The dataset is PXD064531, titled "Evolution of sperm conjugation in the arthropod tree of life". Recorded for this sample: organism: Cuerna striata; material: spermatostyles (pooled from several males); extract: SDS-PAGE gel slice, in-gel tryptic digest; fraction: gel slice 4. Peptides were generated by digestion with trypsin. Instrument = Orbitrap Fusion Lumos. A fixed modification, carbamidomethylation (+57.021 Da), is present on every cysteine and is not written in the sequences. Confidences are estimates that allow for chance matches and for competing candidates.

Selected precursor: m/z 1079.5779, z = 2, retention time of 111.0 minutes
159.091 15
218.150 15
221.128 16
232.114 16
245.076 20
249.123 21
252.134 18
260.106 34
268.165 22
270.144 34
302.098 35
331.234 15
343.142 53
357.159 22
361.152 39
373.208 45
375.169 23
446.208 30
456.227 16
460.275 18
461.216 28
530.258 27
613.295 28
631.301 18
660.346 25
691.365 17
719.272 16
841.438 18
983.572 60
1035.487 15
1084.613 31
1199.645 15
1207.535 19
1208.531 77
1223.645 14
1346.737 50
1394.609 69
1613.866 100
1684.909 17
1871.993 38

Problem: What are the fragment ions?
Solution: y3 (373.208), y6 (660.346), y9 (983.572), y10 (1084.613), y11 (1199.645), y15 (1613.866), y16 (1684.909), b2 (260.106), b3 (361.152), b3-H2O (343.142), b4-H2O (456.227), a2 (232.114), internal PGL (268.165), internal CTI-H2O (357.159), internal CTI (375.169), internal CTIA (446.208), internal PGLFD (530.258), internal PGLFDT (631.301)

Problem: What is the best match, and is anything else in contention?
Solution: VCTIAPGLFDTPLLSSLPEK
Certainty: 0.99
Other contenders: none

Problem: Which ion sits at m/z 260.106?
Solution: m/z 260.106 is identified as b2, representing the first 2 residues (VC), charge 1+.